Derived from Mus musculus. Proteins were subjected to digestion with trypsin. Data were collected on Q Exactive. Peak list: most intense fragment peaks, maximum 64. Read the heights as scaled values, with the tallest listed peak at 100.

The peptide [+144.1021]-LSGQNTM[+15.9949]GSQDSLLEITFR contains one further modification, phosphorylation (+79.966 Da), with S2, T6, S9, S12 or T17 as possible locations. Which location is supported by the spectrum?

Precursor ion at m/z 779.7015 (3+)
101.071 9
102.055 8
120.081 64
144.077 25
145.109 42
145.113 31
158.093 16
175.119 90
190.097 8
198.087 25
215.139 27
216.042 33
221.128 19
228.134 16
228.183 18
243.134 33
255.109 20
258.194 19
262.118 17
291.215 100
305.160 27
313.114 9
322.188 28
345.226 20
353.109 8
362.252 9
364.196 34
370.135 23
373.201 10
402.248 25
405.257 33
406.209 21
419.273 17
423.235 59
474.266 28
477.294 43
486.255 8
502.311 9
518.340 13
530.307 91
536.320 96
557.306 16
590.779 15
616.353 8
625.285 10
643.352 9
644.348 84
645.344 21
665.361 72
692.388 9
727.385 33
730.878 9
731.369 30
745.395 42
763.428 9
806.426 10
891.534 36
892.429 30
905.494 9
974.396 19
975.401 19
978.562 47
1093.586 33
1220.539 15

The site of modification is S9; the peptide is [+144.1021]-LSGQNTM[+15.9949]GS[+79.9663]QDSLLEITFR. Fits S9, not T6: b6 at 745.395 and b7 at 892.429. The assignment to S9 agrees with y8 at 978.562 and y9 at 1093.586, while the assignment to S12 does not. b4 at 530.307, b5 at 644.348 and b6 at 745.395 will fit S9 but will not fit S2.

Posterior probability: 0.99
Interpreted peaks: immonium Q 101.071 | immonium E 102.055 | immonium F 120.081 | tag ion 145.109 | y1-17 158.093 | y1 175.119 | int(IT) 215.139 | int(LE) 243.134 | b1 258.194 | y2-17 305.160 | y2 322.188 | b2 345.226 | b3 402.248 | y3-17 406.209 | y3 423.235 | a4 502.311 | b4 530.307 | y4 536.320 | a5 616.353 | b5 644.348 | y5 665.361 | b6-18 727.385 | b6 745.395 | y7 891.534 | b7 892.429 | y8 978.562 | y9 1093.586